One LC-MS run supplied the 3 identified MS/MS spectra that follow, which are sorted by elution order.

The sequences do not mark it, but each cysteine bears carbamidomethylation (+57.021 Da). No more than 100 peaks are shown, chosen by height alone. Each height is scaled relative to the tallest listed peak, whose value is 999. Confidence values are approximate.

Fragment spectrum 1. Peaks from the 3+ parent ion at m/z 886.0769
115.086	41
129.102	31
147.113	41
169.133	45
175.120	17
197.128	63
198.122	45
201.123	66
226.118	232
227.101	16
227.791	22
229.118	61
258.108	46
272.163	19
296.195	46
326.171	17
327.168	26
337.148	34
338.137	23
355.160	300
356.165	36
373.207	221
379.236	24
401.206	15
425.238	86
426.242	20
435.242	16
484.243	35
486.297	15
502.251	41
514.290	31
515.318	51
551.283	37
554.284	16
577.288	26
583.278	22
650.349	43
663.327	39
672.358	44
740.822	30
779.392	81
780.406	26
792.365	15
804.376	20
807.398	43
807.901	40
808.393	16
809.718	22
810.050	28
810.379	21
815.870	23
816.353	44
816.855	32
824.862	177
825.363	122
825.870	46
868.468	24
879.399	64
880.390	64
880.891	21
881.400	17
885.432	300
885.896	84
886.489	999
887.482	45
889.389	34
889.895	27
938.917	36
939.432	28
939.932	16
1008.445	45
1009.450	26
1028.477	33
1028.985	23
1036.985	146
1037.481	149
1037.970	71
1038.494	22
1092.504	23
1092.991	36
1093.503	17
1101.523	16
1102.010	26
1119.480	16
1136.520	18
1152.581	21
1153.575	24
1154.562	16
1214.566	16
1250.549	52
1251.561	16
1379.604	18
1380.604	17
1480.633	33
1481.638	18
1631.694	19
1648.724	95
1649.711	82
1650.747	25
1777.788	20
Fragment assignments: 147.113 [y1+ +K], 435.242 [y3+ +CK], 663.327 [y5+ +NN], 792.365 [y6+ +E], 879.399 [y7+ +S], 1008.445 [y8+ +E], 1136.520 [y9+ +Q], 1250.549 [y10+ +N], 1379.604 [y11+ +E], 1480.633 [y12+ +T], 740.822 [y12++], 1648.724 [y14+ +PA], 824.862 [y14++], 1777.788 [y15+ +E], 889.389 [y15++], 938.917 [y16++ +V], 1036.985 [y18++ +PV], 1101.523 [y19++ +E], 229.118 [b2+ +VE], 326.171 [b3+ +P], 583.278 [b5+ +QE], 779.392 [b7+ +PV], 129.102 [y1-H2O+], 1119.480 [y9-NH3+], 1631.694 [y14-NH3+], 815.870 [y14-H2O++], 816.353 [y14-NH3++], 880.390 [y15-H2O++], 1028.477 [y18-NH3++], 1092.504 [y19-H2O++], 1092.991 [y19-NH3++], 201.123 [a2+], 296.195 [int(PVV)], 355.160 [int(EPQ)], 425.238 [int(EPVV)], 551.283 [int(PQEPV)], 650.349 [int(PQEPVV)], 356.165 [int(EPQ) isotope], 426.242 [int(EPVV) isotope], 816.855 [y14-NH3++ isotope], 825.363 [y14++ isotope], 825.870 [y14++ 2nd isotope], 880.891 [y15-H2O++ isotope], 881.400 [y15-H2O++ 2nd isotope], 889.895 [y15++ isotope], 1009.450 [y8+ isotope], 1028.985 [y18-NH3++ isotope], 1037.481 [y18++ isotope], 1251.561 [y10+ isotope], 1380.604 [y11+ isotope], 1481.638 [y12+ isotope]
Shortlist:
- VEPQEPVVEPATENQESENNCKK picked at isotope +1 [near certain]
PTMs: only the fixed ones | Elemental formula: C109H175N31O44S | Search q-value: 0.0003 | Species: Mus musculus | Residues whose order the peaks leave open: V1-E2, P6-V7, P10-A11, C21-K22

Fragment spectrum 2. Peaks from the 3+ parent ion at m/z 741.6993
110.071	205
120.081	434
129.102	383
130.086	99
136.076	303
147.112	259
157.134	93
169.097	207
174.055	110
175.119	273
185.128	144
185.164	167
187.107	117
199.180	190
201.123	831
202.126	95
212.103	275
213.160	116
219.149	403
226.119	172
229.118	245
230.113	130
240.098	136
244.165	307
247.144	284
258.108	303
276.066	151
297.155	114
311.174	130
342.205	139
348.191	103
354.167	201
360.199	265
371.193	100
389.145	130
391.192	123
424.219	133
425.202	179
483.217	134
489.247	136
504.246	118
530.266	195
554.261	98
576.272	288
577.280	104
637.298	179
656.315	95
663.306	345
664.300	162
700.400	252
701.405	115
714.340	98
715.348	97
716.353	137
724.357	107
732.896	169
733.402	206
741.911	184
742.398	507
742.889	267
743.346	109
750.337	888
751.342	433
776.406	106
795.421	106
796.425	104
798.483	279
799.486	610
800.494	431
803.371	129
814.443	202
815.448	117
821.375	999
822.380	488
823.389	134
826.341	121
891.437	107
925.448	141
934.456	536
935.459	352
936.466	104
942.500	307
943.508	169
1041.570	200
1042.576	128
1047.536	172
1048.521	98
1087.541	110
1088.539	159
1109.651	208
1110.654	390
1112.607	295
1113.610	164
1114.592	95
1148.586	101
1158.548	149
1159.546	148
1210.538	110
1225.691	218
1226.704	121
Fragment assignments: 175.119 [y1+ +R], 360.199 [y4+ +AGG], 576.272 [y6+ +SE], 663.306 [y7+ +S], 750.337 [y8+ +S], 821.375 [y9+ +A], 934.456 [y10+ +L], 1047.536 [y11+ +L], 1148.586 [y12+ +T], 803.371 [y9-H2O+], 1158.548 [b11-H2O+], 240.098 [int(EAG-H2O)], 258.108 [int(EAG)], 297.155 [int(PQA)], 120.081 [F immonium], 577.280 [y6+ isotope], 751.342 [y8+ isotope], 822.380 [y9+ isotope], 823.389 [y9+ 2nd isotope], 935.459 [y10+ isotope], 936.466 [y10+ 2nd isotope], 1159.546 [b11-H2O+ isotope]
Shortlist:
- FTSSPQAREATLLASSSEAGGR [near certain]
PTMs: none | Elemental formula: C92H151N29O35 | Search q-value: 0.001 | Species: Mus musculus | Termini: one end was not made by the enzyme | Residues whose order the peaks leave open: F1-A10, S17-E18, A19-G21

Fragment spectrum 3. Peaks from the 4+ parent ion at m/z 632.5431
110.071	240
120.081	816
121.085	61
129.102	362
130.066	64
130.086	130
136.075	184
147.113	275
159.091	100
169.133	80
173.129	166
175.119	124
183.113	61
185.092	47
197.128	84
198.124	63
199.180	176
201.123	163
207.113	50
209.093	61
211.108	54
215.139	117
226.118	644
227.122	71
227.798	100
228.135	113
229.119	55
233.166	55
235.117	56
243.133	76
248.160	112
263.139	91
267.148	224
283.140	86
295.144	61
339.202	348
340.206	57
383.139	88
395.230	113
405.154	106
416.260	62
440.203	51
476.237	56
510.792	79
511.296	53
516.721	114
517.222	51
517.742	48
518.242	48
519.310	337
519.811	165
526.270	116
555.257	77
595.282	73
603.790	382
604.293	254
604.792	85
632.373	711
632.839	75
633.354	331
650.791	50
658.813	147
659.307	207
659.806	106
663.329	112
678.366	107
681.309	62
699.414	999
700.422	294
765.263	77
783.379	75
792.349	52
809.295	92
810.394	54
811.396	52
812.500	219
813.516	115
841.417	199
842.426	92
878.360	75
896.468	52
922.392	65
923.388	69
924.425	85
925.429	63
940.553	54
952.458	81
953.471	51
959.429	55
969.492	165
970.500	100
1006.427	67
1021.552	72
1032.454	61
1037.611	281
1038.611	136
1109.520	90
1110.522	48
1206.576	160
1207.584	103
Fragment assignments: 147.113 [y1+ +K], 248.160 [y2+ +T], 395.230 [y3+ +F], 526.270 [y4+ +M], 663.329 [y5+ +H], 810.394 [y6+ +F], 1109.520 [y9+ +GQN], 555.257 [y9++], 1206.576 [y10+ +P], 603.790 [y10++], 228.135 [b2+ +LN], 809.295 [b7+], 922.392 [b8+ +L], 129.102 [y1-H2O+], 130.086 [y1-NH3+], 517.742 [y8-H2O++], 518.242 [y8-NH3++], 595.282 [y10-NH3++], 658.813 [y11-H2O++], 659.307 [y11-NH3++], 211.108 [b2-NH3+], 283.140 [int(QPG)], 517.222 [int(HMFT)], 681.309 [int(PGQNFH)], 110.071 [H immonium], 120.081 [F immonium], 121.085 [F immonium isotope], 604.293 [y10++ isotope], 604.792 [y10++ 2nd isotope], 659.806 [y11-NH3++ isotope], 811.396 [y6+ isotope], 923.388 [b8+ isotope], 1110.522 [y9+ isotope], 1207.584 [y10+ isotope]
Shortlist:
- LNATNIELATVQPGQNFHMFTK with an iron(III) ion in place of three protons (+52.911 Da) (unlocalised) [very likely]
Species: Mus musculus

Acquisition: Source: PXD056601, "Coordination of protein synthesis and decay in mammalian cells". Organism(s): Mus musculus. Digestion of the proteins employed trypsin. The spectra come from Orbitrap Exploris 480, and fragmentation was by HCD.